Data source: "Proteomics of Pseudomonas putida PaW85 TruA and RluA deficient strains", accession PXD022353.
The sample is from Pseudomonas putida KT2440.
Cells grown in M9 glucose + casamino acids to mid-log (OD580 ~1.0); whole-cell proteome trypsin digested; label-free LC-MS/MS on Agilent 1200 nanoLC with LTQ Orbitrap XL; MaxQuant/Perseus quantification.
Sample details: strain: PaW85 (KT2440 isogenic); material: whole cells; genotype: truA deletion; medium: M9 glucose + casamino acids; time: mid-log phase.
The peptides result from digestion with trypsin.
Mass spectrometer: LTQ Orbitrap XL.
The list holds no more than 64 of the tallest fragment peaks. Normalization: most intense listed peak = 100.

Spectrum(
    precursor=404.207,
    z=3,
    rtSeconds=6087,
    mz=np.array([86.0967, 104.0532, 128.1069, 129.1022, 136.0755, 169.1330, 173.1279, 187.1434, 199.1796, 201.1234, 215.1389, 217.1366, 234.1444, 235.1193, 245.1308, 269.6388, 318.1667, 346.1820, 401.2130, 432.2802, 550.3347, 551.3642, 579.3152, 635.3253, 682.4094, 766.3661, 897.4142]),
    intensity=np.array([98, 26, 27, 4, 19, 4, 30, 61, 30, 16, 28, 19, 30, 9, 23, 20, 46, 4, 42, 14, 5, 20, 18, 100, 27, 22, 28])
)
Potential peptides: {"VTIMMPHPER": "99%"}
PTMs: none; Chemical formula: C52H87N15O14S2; Explained intensity: 74%; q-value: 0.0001; Species: Pseudomonas putida; Neutral mass: 1209.599 Da; Order taken from the database: V1-T2, P8-R10
Ions assigned: y3 401.2130, y4++ 269.6388, y5 635.3253, y5++ 318.1667, y6 766.3661, y7 897.4142, b2 201.1234, a2 173.1279, internal TI-CO 187.1434, internal TI 215.1389, internal IM-CO 217.1366, internal PH 235.1193, internal IM 245.1308, internal TIM 346.1820, immonium L/I 86.0967, immonium M 104.0532